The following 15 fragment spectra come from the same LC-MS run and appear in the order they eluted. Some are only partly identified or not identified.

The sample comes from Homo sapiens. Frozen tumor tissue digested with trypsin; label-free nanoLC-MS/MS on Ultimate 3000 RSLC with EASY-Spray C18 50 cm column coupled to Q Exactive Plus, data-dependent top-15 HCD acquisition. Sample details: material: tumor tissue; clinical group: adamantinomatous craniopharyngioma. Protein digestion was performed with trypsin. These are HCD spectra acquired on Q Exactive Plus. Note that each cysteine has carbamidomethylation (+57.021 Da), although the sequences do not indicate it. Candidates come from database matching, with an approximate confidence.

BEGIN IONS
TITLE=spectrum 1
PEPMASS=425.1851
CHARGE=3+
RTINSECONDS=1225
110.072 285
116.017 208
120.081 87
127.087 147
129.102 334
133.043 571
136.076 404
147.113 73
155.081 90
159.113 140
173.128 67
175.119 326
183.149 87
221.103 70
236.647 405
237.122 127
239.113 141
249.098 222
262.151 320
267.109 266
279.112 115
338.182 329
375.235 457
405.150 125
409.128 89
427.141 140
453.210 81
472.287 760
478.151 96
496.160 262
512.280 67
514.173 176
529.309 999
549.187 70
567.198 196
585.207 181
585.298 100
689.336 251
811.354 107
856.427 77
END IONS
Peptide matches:
1) EHCSACGPLSR - 0.99
Protein: Keratin, type I cytoskeletal 39 (KRT39, Q6A163) | Location: 446-456 | Neutral mass: 1272.533 Da
Peak labels: {"529.309": "y5", "472.287": "y4", "133.043": "immonium C(cam)", "375.235": "y3", "236.647": "y4++", "175.119": "y1", "262.151": "y2", "110.072": "immonium H", "267.109": "b2", "496.160": "b4-H2O", "689.336": "y6", "249.098": "b2-H2O", "567.198": "b5-H2O", "585.207": "b5", "514.173": "b4", "127.087": "internal GP-CO", "239.113": "a2", "427.141": "b3", "155.081": "internal GP", "409.128": "b3-H2O", "512.280": "y5-NH3"}

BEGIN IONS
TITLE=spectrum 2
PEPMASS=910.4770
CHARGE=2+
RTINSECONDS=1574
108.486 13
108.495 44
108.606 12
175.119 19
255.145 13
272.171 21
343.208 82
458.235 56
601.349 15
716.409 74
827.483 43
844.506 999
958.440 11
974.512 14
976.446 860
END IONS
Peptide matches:
1) VCEETFIPGQSLKRR - 0.60
Neutral mass: 1818.939 Da
Peak labels: {"844.506": "y7", "976.446": "b8", "716.409": "y12++", "827.483": "y7-NH3", "175.119": "y1", "958.440": "b8-H2O"}

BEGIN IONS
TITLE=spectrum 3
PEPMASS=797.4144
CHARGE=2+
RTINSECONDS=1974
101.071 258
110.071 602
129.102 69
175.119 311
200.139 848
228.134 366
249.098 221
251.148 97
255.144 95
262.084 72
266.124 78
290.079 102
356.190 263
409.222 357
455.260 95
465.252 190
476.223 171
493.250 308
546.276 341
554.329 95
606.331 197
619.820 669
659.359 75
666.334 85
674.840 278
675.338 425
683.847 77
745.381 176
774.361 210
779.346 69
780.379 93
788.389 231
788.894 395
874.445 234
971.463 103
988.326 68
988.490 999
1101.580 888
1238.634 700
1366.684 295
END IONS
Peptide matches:
1) NIQHLNSQIHSFR - 0.99
Protein: Isoform 3 of Dystonin (DST, Q03001-3) | Location: 1500-1512 | Neutral mass: 1592.814 Da
Peak labels: {"988.490": "y8", "1101.580": "y9", "200.139": "a2", "1238.634": "y10", "619.820": "y10++", "110.071": "immonium H", "675.338": "y11-NH3++", "788.894": "prec-NH3++", "228.134": "b2", "409.222": "y3", "546.276": "y4", "175.119": "y1", "493.250": "b4", "1366.684": "y11", "674.840": "y11-H2O++", "356.190": "b3", "101.071": "immonium Q", "874.445": "y7", "606.331": "b5", "465.252": "a4", "476.223": "b4-NH3", "971.463": "y8-NH3", "251.148": "internal HL", "266.124": "internal QH", "683.847": "y11++", "659.359": "y5"}

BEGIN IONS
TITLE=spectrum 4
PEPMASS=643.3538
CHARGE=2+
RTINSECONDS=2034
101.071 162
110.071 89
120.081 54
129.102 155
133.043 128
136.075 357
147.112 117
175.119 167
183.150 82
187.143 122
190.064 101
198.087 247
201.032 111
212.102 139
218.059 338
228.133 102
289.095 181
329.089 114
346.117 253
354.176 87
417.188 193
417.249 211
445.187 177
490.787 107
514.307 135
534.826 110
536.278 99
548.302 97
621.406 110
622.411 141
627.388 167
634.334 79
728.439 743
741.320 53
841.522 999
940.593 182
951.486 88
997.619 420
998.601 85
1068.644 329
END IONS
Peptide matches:
1) QCKPLLERNK - 0.90
Protein: Janus kinase and microtubule-interacting protein 2 (JAKMIP2, Q96AA8) | Location: 322-331 | Neutral mass: 1284.693 Da
Peak labels: {"997.619": "y8", "417.249": "y3", "417.188": "b3", "289.095": "b2", "101.071": "a1", "129.102": "y1-H2O", "133.043": "immonium C(cam)", "147.112": "y1"}

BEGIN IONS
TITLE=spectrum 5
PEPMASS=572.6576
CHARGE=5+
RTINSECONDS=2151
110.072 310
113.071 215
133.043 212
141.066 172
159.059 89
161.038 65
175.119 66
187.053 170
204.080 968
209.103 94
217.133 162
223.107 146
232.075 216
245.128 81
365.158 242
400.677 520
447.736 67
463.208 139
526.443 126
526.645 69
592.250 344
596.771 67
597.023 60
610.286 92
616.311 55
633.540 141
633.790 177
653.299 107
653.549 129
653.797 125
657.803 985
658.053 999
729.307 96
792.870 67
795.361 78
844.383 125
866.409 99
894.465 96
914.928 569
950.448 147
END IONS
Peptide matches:
1) CAPFYNNRPWRPAEGQDAHECQR - 0.90
Protein: Laminin subunit beta-3 (LAMB3, Q13751) | Location: 293-315 | Neutral mass: 2858.252 Da
Peak labels: {"204.080": "a2", "400.677": "y6++", "592.250": "y4", "110.072": "immonium H", "365.158": "y5++", "232.075": "b2", "133.043": "a1", "463.208": "y3", "526.443": "y21^5", "653.797": "b10++", "844.383": "y20+++", "729.307": "y5", "795.361": "y19+++", "526.645": "y21^5 iso1", "175.119": "y1"}

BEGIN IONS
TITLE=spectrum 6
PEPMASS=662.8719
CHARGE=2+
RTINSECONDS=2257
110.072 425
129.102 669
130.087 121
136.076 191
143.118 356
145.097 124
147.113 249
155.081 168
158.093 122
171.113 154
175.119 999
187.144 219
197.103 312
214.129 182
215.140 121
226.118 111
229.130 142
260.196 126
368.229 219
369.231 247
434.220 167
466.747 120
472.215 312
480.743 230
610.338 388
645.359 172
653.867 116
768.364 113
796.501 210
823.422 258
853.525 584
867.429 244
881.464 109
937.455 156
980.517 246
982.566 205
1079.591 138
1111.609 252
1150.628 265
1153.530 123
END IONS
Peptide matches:
1) GREEGPAAVIVAR - 0.99
Protein: Collagen alpha-1(VII) chain (COL7A1, Q02388) | Location: 670-682 | Neutral mass: 1323.729 Da
Peak labels: {"175.119": "y1", "853.525": "y9", "143.118": "internal AV-CO", "197.103": "b2-NH3", "472.215": "b4", "1150.628": "b12", "1111.609": "y11", "980.517": "b10", "867.429": "b9", "796.501": "y8", "982.566": "y10", "214.129": "b2", "155.081": "internal GP", "434.220": "b9++", "171.113": "internal AV", "229.130": "y2-NH3", "1079.591": "b11", "158.093": "y1-NH3", "653.867": "prec-H2O++", "768.364": "b8", "226.118": "internal GPA"}

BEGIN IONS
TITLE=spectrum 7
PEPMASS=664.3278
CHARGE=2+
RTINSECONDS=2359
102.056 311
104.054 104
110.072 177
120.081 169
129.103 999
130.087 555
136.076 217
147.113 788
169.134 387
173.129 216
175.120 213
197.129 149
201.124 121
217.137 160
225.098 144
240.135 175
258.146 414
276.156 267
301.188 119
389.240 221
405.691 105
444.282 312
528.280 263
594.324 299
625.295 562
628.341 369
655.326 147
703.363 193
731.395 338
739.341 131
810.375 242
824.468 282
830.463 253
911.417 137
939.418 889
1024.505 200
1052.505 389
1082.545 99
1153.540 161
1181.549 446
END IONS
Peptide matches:
1) [Gln->pyro-Glu]-QLERDNAELEK - 0.99
Protein: Keratin, type I cuticular Ha4 (KRT34, O76011) | Location: 76-86 | Neutral mass: 1326.641 Da
Peak labels: {"129.103": "y1-H2O", "939.418": "b8", "147.113": "y1", "625.295": "b5", "130.087": "y1-NH3", "1181.549": "b10", "258.146": "y2-H2O", "1052.505": "b9", "102.056": "immonium E", "276.156": "y2", "810.375": "b7", "389.240": "y3", "1024.505": "a9", "703.363": "y6", "197.129": "a2", "655.326": "prec-H2O++", "739.341": "b6", "405.691": "b7++"}
Another precursor seems to contribute: LMDHVGTEPSIK, 2+, precursor 663.84. Ions: y4 444.282, y7 731.395, y8 830.463, y10 1082.545

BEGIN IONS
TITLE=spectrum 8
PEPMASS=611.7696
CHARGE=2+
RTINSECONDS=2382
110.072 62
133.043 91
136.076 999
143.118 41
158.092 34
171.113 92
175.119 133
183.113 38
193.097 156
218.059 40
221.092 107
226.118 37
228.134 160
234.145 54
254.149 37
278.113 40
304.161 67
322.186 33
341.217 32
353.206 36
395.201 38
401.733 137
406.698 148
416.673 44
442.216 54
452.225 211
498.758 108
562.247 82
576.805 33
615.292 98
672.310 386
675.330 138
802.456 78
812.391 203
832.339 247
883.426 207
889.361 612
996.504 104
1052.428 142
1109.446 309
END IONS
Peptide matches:
1) LGYGCGYGGYR - 0.99
Protein: Keratin-associated protein 19-7 (KRTAP19-7, Q3SYF9) | Location: 35-45 | Neutral mass: 1221.525 Da
Peak labels: {"136.076": "immonium Y", "889.361": "y8", "672.310": "y6", "1109.446": "y10", "832.339": "y7", "452.225": "y4", "193.097": "internal GY-CO", "1052.428": "y9", "175.119": "y1", "221.092": "internal GY", "615.292": "y5", "171.113": "b2", "133.043": "immonium C(cam)", "416.673": "y7++", "143.118": "a2", "218.059": "internal GC", "278.113": "internal GYG", "395.201": "y3", "158.092": "y1-NH3"}
Another precursor seems to contribute: AGVLAHLEEER, 2+, precursor 612.33. Ions: b3 228.134, y2 304.161, b4 341.217, y4 562.247, y5 675.330, y6 812.391, y7 883.426, y8 996.504

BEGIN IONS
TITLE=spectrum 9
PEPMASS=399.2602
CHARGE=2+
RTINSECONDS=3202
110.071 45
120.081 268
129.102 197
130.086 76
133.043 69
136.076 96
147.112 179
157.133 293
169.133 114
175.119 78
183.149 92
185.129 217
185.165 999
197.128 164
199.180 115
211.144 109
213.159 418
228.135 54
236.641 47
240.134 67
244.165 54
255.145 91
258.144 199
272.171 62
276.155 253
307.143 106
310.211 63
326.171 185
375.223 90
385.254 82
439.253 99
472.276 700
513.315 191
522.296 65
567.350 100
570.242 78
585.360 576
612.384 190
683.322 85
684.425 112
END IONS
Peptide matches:
1) LVLPVEK - 0.99
Protein: Nesprin-2 (SYNE2, Q8WXH0) | Location: 1223-1229 | Neutral mass: 796.506 Da
Peak labels: {"185.165": "a2", "472.276": "y4", "585.360": "y5", "213.159": "b2", "276.155": "y2", "258.144": "y2-H2O", "129.102": "y1-H2O", "326.171": "internal PVE", "147.112": "y1", "197.128": "internal PV", "169.133": "internal PV-CO", "684.425": "y6", "211.144": "internal LP", "567.350": "y5-H2O", "439.253": "internal LPVE", "183.149": "internal LP-CO", "375.223": "y3", "130.086": "y1-NH3", "310.211": "internal VLP", "236.641": "y4++"}

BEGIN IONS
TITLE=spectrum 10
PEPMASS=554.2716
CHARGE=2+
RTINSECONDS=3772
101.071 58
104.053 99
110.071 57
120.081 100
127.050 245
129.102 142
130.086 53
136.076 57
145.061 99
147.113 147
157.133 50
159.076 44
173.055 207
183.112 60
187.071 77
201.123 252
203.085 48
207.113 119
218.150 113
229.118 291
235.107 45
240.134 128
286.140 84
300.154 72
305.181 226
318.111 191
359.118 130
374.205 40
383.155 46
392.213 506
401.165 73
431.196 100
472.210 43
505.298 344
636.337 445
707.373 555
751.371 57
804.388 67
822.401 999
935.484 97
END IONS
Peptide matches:
1) GDIDAMISSAK - 0.99
Protein: Laminin subunit alpha-3 (LAMA3, Q16787) | Location: 2279-2289 | Neutral mass: 1106.529 Da
Peak labels: {"822.401": "y8", "707.373": "y7", "392.213": "y4", "636.337": "y6", "505.298": "y5", "229.118": "internal DI", "201.123": "y2-NH3", "305.181": "y3", "173.055": "b2", "318.111": "internal DAM", "147.113": "y1", "129.102": "y1-H2O", "218.150": "y2", "431.196": "internal IDAM", "145.061": "a2", "104.053": "immonium M", "935.484": "y9", "286.140": "b3", "187.071": "internal DA", "401.165": "b4", "300.154": "internal IDA", "804.388": "y8-H2O", "130.086": "y1-NH3", "203.085": "internal AM", "383.155": "b4-H2O", "159.076": "internal SA", "374.205": "y4-H2O"}

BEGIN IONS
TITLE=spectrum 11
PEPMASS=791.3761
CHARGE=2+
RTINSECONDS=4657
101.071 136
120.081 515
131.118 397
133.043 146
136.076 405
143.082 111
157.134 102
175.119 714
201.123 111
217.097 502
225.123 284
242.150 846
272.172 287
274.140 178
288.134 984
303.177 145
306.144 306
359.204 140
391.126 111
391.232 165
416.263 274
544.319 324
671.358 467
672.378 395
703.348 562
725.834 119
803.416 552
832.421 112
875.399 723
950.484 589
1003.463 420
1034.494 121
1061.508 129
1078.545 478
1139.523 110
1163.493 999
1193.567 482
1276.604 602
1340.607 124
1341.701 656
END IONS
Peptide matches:
1) IQM[Oxidation]DQFMQQLQR - 0.99
Protein: Laminin subunit gamma-2 (LAMC2, Q13753) | Location: 618-629 | Neutral mass: 1580.738 Da
Peak labels: {"242.150": "b2", "175.119": "y1", "1276.604": "y10-CH4SO", "950.484": "y7", "803.416": "y6", "120.081": "immonium F", "1193.567": "y9", "1078.545": "y8", "672.378": "y5", "544.319": "y4", "225.123": "b2-NH3", "416.263": "y3", "303.177": "y2", "101.071": "immonium Q", "1340.607": "y10", "725.834": "y11-H2O++", "391.126": "internal QM[Oxidation]D"}
Another precursor seems to contribute: FSAICQGDGTWSPR, 2+, precursor 791.36. Ions: y2 272.172, b3 306.144, y3 359.204, y6 703.348, y8 875.399, y9 1003.463, y10 1163.493

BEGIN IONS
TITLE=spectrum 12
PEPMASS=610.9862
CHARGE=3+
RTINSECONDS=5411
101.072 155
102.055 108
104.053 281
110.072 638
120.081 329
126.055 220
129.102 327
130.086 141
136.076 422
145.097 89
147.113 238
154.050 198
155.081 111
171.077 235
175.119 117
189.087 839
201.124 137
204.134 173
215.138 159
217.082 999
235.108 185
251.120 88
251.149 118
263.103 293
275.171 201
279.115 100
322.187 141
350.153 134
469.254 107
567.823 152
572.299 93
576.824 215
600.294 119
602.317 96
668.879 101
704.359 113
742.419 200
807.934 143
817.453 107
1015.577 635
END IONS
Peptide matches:
1) SEMFAIHPTSGVVTVAGK - 0.90
Protein: Protocadherin Fat 2 (FAT2, Q9NYQ8) | Location: 191-208 | Neutral mass: 1829.937 Da
Peak labels: {"217.082": "b2", "189.087": "a2", "110.072": "immonium H", "1015.577": "y11", "120.081": "immonium F", "129.102": "y1-H2O", "104.053": "immonium M", "147.113": "y1", "576.824": "y12++", "275.171": "y3", "742.419": "y15++", "204.134": "y2", "567.823": "y12-H2O++", "807.934": "y16++", "130.086": "y1-NH3", "322.187": "internal AIH", "201.124": "internal VT", "350.153": "internal MFA", "251.149": "internal IH", "102.055": "immonium E", "469.254": "internal FAIH", "668.879": "y14++", "279.115": "internal MF", "251.120": "internal MF-CO"}

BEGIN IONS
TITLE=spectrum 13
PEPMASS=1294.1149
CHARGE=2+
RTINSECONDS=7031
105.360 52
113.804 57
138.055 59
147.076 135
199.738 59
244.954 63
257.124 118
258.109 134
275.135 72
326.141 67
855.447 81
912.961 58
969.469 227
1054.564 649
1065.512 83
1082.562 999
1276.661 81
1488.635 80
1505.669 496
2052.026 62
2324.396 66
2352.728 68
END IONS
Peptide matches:
1) NLENIRDNLPPGCYNTQALEQQ - 0.90
Protein: Laminin subunit gamma-2 (LAMC2, Q13753) | Location: 1172-1193 | Neutral mass: 2586.215 Da
Peak labels: {"1082.562": "b9", "1054.564": "a9", "1505.669": "y13", "969.469": "b8", "147.076": "y1", "258.109": "y2-NH3", "257.124": "y2-H2O", "1276.661": "b11", "1488.635": "y13-NH3", "275.135": "y2"}

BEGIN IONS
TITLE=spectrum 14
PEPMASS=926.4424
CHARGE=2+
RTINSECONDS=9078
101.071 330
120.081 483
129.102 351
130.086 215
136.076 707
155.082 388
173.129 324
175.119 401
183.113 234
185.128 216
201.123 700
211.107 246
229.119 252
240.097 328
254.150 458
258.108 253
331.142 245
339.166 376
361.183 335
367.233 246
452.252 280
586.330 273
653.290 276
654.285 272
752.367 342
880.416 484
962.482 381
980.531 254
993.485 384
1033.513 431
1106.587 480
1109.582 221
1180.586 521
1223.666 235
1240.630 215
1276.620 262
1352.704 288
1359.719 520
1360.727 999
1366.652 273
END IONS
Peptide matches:
1) EVEQWFATQTEELNK - 0.90
Neutral mass: 1850.870 Da
Peak labels: {"201.123": "a2", "1180.586": "y10", "120.081": "immonium F", "1033.513": "y9", "962.482": "y8", "129.102": "y1-H2O", "101.071": "immonium Q", "1366.652": "y11", "654.285": "b5-H2O", "229.119": "b2", "211.107": "b2-H2O", "130.086": "y1-NH3"}

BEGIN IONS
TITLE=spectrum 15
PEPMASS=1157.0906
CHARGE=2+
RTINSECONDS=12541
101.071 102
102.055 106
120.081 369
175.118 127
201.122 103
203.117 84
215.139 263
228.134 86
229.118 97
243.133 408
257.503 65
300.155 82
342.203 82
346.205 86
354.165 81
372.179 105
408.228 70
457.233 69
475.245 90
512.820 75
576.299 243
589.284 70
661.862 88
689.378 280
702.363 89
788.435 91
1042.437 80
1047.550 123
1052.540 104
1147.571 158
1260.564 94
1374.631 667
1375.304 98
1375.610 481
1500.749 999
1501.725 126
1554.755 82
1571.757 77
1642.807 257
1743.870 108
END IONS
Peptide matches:
1) LDIEVTAAPSADLNQVLQEMR - 0.90
Protein: Keratin, type I cytoskeletal 39 (KRT39, Q6A163) | Location: 249-269 | Neutral mass: 2312.167 Da
Peak labels: {"1500.749": "y13", "1642.807": "y15", "175.118": "y1", "1743.870": "y16", "102.055": "immonium E", "201.122": "a2", "101.071": "immonium Q", "229.118": "b2", "1554.755": "y14-NH3", "342.203": "b3", "300.155": "internal ADL"}